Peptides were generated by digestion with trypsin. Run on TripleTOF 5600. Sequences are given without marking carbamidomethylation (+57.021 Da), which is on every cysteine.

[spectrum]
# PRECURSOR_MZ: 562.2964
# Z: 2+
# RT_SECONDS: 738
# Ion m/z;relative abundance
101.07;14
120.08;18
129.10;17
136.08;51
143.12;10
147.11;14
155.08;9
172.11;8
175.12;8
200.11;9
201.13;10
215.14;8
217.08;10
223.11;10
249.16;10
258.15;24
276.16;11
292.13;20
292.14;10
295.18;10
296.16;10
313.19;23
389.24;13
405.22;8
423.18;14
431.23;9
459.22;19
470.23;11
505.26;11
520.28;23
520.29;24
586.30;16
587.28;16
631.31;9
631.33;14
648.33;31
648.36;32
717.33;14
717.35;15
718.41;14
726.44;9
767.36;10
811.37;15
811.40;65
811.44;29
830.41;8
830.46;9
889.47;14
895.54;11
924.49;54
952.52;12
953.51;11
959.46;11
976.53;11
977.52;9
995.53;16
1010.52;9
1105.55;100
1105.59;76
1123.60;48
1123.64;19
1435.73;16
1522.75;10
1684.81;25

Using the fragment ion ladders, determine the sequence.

With m/z 562.2964 and charge 2+, the precursor has a neutral mass of 1122.578 Da.

y ladder, starting at 19.018 for water plus a proton, read from the C-terminus:
y1 147.11: +128.09 = K
y3 389.24: +242.13 = a gap that may be E + L/I, or K + N (this step gives no order)
y4 520.28: +131.04 = M
y5 648.33: +128.05 = Q
y6 811.40: +163.07 = Y
y7 924.49: +113.09 = L/I
y8 995.53: +71.04 = A
Last y ion to whole peptide (MH+): 128.06 = Q

The steps fix QALYQM[gap 242.13]K, where a mass stands for residues that they leave open. Leu and Ile weigh the same, so both are written L.

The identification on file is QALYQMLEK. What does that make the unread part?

LE accounts for the 242.13 gap (calc. 242.127).
Whole peptide: calculated 1122.574 Da, measured 1122.578.

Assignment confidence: near certain, 99%
Fragment matches: 811.40 [y6] | 924.49 [y7] | 136.08 [Imm-Y] | 648.33 [y5] | 258.15 [y2-H2O] | 313.19 [b3] | 520.28 [y4] | 459.22 [b4-NH3] | 129.10 [y1-H2O] | 586.30 [b5-H2O] | 587.28 [b5-NH3] | 995.53 [y8] | 717.35 [b6-H2O] | 147.11 [y1] | 101.07 [a1] | 389.24 [y3] | 959.46 [b8-H2O] | 295.18 [b3-H2O] | 296.16 [b3-NH3] | 977.52 [y8-H2O] | 631.31 [y5-NH3] | 830.41 [b7-H2O] | 172.11 [a2]